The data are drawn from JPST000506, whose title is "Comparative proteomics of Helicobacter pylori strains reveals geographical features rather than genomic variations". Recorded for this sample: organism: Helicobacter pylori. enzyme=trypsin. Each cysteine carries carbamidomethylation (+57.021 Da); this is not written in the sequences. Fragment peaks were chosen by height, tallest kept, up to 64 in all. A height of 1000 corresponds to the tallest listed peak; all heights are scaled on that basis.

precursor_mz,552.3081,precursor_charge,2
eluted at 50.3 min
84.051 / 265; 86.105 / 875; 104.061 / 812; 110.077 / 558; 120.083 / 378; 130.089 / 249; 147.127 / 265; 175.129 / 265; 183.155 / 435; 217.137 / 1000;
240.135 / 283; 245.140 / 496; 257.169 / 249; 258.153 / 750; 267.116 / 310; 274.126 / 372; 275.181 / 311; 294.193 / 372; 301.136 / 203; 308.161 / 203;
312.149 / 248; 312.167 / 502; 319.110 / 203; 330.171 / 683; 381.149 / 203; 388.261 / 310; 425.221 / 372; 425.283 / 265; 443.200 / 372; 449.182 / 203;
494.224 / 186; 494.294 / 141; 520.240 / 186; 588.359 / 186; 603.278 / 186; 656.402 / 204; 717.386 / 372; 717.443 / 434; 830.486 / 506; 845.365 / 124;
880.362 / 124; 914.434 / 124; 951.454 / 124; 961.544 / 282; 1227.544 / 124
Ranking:
1) AAMLESIIQK (near certain, 99%)
Modifications: none; Calculated monoisotopic mass: 1102.6056 Da; Cleavages seen: 7 of 9; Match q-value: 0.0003; Observed mass: 1102.602 Da
Interpreted peaks: y2-NH3 (258.153); internal LES (330.171); y7 (830.486); b3 (274.126); y6 (717.386); y2 (275.181); y3 (388.261); y8 (961.544); y1-NH3 (130.089); y5 (588.359); b6 (603.278)